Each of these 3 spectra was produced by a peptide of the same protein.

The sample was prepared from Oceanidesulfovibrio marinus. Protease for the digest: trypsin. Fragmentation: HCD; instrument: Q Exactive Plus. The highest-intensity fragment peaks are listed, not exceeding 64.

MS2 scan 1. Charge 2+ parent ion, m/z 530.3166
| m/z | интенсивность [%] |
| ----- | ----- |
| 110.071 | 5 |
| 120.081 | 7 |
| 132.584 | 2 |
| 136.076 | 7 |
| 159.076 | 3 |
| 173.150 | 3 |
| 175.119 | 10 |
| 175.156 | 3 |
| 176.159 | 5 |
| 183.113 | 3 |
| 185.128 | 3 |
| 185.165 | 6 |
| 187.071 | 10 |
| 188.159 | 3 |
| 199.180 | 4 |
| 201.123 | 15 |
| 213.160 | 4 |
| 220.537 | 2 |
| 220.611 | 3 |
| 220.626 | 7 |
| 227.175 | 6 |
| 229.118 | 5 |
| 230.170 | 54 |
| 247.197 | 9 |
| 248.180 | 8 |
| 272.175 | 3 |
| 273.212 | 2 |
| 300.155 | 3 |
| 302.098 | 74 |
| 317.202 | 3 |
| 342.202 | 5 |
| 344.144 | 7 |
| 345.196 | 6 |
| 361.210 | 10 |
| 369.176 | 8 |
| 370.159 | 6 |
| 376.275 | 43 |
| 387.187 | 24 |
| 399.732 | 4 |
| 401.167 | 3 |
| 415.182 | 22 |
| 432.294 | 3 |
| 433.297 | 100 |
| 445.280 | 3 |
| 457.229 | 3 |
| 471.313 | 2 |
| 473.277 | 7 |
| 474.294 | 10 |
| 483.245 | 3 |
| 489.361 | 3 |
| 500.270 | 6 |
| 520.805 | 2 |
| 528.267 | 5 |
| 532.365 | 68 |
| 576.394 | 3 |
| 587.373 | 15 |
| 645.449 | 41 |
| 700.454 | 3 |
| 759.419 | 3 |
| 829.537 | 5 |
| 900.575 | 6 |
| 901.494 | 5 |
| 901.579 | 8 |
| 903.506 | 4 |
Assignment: ADDILVGK(tmt)
Reliability: near certain
Could also be: nothing close
Marked peaks: 433.297 [y_2] | 302.098 [b_3] | 532.365 [y_3] | 230.170 [whole tag] | 376.275 [y_1] | 645.449 [y_4] | 387.187 [a_4] | 415.182 [b_4] | 201.123 [DI-28 internal] | 187.071 [b_2] | 344.144 [DDI internal] | 500.270 [a_5] | 185.165 [LV-28 internal] | 227.175 [IL internal] | 342.202 [DIL internal] | 229.118 [DI internal] | 528.267 [b_5] | 199.180 [IL-28 internal] | 213.160 [LV internal] | 159.076 [a_2] | 457.229 [DDIL internal]

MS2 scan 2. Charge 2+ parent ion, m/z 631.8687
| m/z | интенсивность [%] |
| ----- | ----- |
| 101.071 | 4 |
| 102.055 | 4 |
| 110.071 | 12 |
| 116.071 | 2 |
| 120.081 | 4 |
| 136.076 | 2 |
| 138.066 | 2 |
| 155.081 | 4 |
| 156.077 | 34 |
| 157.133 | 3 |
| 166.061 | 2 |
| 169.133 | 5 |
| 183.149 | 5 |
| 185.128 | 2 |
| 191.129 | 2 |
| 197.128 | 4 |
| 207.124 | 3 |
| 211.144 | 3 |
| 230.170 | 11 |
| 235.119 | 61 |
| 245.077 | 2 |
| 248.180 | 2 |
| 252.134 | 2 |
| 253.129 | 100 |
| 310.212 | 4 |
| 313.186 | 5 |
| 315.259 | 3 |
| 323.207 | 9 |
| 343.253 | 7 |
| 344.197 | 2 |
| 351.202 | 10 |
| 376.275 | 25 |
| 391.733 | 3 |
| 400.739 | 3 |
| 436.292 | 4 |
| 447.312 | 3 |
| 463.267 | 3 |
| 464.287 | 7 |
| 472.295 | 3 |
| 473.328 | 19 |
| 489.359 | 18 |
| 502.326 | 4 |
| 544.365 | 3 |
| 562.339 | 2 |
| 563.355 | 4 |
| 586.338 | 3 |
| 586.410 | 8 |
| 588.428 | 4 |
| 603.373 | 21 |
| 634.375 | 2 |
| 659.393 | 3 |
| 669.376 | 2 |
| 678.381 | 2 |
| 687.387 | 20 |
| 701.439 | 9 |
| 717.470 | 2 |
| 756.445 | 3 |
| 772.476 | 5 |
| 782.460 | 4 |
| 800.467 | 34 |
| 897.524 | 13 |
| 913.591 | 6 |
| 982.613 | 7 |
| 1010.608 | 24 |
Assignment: (tmt)-IENTLPIPH
Reliability: near certain
Could also be: nothing close
Marked peaks: 253.129 [y_2] | 235.119 [y_2-18] | 800.467 [b_5] | 156.077 [y_1] | 1010.608 [b_7] | 687.387 [b_4] | 897.524 [b_6] | 110.071 [H immonium] | 230.170 [whole tag] | 343.253 [b_1] | 982.613 [a_7] | 183.149 [LP-28 internal] | 772.476 [a_5] | 782.460 [b_5-18] | 102.055 [E immonium] | 472.295 [b_2] | 586.338 [b_3] | 463.267 [y_4] | 315.259 [a_1] | 659.393 [y_6-18] | 211.144 [LP internal] | 669.376 [b_4-18] | 138.066 [y_1-18]

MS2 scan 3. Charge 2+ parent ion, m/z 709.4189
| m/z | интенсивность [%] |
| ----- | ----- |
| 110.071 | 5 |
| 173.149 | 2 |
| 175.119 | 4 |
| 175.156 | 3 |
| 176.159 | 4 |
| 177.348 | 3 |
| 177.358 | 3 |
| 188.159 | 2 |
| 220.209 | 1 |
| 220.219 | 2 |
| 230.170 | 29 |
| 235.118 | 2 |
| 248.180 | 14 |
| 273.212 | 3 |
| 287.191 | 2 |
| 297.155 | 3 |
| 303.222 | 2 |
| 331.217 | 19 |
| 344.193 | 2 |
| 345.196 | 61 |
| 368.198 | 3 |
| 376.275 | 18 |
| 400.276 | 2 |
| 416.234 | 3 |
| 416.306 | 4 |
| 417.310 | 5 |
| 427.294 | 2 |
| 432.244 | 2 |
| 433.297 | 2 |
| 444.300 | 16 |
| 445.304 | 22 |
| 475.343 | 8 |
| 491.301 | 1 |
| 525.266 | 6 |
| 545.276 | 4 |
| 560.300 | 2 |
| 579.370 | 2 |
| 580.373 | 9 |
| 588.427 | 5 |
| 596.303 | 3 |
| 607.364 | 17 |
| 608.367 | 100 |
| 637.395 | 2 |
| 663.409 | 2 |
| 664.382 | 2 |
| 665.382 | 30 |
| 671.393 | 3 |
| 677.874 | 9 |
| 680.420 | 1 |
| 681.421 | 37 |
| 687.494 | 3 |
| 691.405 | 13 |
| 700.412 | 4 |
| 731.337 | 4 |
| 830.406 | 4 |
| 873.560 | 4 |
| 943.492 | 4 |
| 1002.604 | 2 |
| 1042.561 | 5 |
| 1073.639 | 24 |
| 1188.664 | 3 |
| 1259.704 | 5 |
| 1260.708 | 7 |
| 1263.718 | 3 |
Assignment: (tmt)-N(deam)AEGEVIVK(tmt)
Reliability: near certain
Could also be: nothing close
Marked peaks: 345.196 [b_1] | 230.170 [whole tag] | 1073.639 [y_8] | 376.275 [y_1] | 475.343 [y_2] | 588.427 [y_3] | 1042.561 [b_8] | 731.337 [b_5] | 830.406 [b_6] | 943.492 [b_7] | 545.276 [b_3] | 873.560 [y_6] | 700.412 [p-18^2+] | 687.494 [y_4] | 416.234 [b_2] | 1002.604 [y_7]

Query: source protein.
DNA-directed RNA polymerase subunit beta (rpoB, A0ABX6NLD5).

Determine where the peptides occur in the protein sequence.
IENTLPIPH (11-19), NAEGEVIVK (255-263), ADDILVGK (879-886).

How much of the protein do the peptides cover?
26 of its 1367 residues (2%).